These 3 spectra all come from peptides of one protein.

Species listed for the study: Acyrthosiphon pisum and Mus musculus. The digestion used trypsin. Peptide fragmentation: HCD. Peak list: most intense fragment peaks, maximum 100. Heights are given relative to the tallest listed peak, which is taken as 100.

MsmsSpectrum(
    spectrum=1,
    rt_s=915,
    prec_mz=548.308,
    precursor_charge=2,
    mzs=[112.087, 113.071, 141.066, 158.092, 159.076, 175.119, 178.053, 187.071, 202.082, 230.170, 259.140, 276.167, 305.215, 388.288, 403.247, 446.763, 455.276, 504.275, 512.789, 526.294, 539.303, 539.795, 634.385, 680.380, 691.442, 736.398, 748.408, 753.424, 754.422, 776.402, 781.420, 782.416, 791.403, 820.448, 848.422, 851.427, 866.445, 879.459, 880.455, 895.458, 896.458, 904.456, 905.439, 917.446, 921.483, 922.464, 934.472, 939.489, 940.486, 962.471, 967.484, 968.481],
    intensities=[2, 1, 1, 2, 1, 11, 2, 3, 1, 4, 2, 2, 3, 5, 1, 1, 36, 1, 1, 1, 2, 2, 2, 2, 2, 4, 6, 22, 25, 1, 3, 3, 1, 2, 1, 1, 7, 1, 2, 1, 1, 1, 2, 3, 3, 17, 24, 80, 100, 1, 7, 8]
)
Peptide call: ADSNK[+304.2071]TR
Assignment confidence: very likely
Identified fragments:
455.276,y5^2
175.119,y1
187.071,b2
305.215,tag ion
820.448,b5
539.303,precursor-H2O^2
539.795,precursor-NH3^2
691.442,y3-NH3
158.092,y1-NH3
259.140,y2-NH3
276.167,y2
112.087,immonium R-NH3
504.275,y6-NH3^2
159.076,a2
446.763,y5-NH3^2
512.789,y6^2
403.247,y4-NH3^2

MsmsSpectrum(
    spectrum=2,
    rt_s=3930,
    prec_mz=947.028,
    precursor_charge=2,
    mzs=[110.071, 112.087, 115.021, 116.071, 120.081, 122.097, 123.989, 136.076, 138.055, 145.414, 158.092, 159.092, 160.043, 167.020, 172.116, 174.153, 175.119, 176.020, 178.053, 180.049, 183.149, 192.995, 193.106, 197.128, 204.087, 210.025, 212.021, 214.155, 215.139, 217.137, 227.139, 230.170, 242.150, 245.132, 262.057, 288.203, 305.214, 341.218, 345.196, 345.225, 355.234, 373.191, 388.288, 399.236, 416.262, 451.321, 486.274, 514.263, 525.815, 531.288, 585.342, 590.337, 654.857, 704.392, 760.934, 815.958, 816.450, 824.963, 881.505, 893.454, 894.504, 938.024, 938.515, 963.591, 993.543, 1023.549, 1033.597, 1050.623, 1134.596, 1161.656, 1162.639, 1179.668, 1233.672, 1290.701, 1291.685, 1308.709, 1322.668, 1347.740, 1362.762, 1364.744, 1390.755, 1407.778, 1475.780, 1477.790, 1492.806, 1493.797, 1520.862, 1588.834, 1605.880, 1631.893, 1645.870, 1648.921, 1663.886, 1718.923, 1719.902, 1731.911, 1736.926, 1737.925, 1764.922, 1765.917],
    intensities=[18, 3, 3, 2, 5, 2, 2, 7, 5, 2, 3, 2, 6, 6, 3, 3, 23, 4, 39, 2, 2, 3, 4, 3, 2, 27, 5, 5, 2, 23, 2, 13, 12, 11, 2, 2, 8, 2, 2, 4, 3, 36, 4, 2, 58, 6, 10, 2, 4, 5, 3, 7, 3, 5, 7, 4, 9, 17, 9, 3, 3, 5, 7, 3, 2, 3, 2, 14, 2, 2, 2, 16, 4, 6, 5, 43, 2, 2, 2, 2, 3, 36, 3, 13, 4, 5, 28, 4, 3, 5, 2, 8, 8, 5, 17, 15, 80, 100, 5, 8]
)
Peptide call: MLQLVEESK[+304.2071]DAGIR
Assignment confidence: near certain
Identified fragments:
416.262,y4
1308.709,y9
1407.778,y10
373.191,b3
1520.862,y11
217.137,a2
175.119,y1
824.963,y12^2
1179.668,y8
1050.623,y7
1477.790,b10
242.150,int LQ
245.132,b2
486.274,b4
881.505,y13^2
816.450,y12-NH3^2
305.214,tag ion
1648.921,y12
590.337,y8^2
760.934,y11^2
938.515,precursor-NH3^2
1290.701,y9-H2O
531.288,y5
704.392,y10^2
1291.685,y9-NH3
1718.923,b13
1631.893,y12-NH3
214.155,int LQ-CO
938.024,precursor-H2O^2
815.958,y12-H2O^2
345.225,y3
525.815,y7^2
1588.834,b12-NH3
112.087,immonium R-NH3
654.857,y9^2
158.092,y1-NH3
963.591,y6
1390.755,y10-NH3
355.234,int LQL
585.342,b5
288.203,y2
514.263,y5-NH3
399.236,y4-NH3
1162.639,y8-NH3
345.196,a3
341.218,int QLV
1033.597,y7-NH3
1362.762,b9
1161.656,y8-H2O

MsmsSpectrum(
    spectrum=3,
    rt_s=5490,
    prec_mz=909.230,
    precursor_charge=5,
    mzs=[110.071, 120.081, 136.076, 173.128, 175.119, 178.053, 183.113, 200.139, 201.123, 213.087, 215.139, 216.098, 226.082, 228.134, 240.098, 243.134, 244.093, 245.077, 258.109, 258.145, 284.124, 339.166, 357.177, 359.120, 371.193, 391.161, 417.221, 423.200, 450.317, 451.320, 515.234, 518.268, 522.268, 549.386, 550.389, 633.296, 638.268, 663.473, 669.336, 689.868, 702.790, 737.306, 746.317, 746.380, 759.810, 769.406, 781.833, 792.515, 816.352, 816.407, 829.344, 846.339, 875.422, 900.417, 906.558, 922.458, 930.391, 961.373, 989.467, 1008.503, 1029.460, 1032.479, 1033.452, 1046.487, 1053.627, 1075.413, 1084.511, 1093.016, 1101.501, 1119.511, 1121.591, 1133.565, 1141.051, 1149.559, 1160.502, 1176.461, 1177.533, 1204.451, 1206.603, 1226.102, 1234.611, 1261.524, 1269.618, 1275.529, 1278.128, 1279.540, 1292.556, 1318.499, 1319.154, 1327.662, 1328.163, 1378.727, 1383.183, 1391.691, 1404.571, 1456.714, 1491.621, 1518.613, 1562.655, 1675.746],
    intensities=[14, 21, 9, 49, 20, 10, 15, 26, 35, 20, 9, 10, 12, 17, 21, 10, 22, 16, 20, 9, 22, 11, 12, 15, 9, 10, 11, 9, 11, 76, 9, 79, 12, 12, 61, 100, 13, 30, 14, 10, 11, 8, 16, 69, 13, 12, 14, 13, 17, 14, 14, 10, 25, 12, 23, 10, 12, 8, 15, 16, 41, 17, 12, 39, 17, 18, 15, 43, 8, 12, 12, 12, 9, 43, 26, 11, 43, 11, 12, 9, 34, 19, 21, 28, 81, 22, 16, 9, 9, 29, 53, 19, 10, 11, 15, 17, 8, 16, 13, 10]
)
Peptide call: VTNDARENEMDENLEQVSGIIGNLRHMALDMGNEIDTQNR
Assignment confidence: near certain
Identified fragments:
633.296,y5
1278.128,y23^2
518.268,y4
746.380,y6
1328.163,y24^2 iso1
173.128,a2
1149.559,y20^2
1093.016,y19^2
1177.533,y10
1029.460,b9
1046.487,y9
201.123,b2
1234.611,y22^2
1327.662,y24^2
1275.529,b11
200.139,int NL-CO
1160.502,b10
875.422,y7
244.093,int EN
1269.618,y23-NH3^2
240.098,int EQ-H2O
175.119,y1
258.109,int EQ
816.352,b14^2
228.134,int NL
1518.613,b13
1292.556,y11
245.077,int DE
1084.511,y19-NH3^2
183.113,b2-H2O
359.120,int DEN
989.467,y8
1404.571,b12
110.071,immonium H
759.810,b13^2
638.268,b11^2
357.177,int ENL
226.082,int EN-H2O
900.417,b8
417.221,y3
1391.691,y25^2
339.166,int ENL-H2O
702.790,b12^2
216.098,int TN
1383.183,y25-NH3^2
243.134,int LE
1141.051,y20-NH3^2
515.234,b9^2
1226.102,y22-NH3^2
1319.154,y24-NH3^2
371.193,int LEQ
258.145,int SGI
215.139,int LE-CO

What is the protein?
Synaptosomal-associated protein 25 (Snap25, P60879, Mus musculus).

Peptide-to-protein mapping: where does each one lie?
MLQLVEESKDAGIR (32-45), VTNDARENEMDENLEQVSGIIGNLRHMALDMGNEIDTQNR (137-176), ADSNKTR (185-191).

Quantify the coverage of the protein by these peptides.
61 of the 206 residues, or 30%.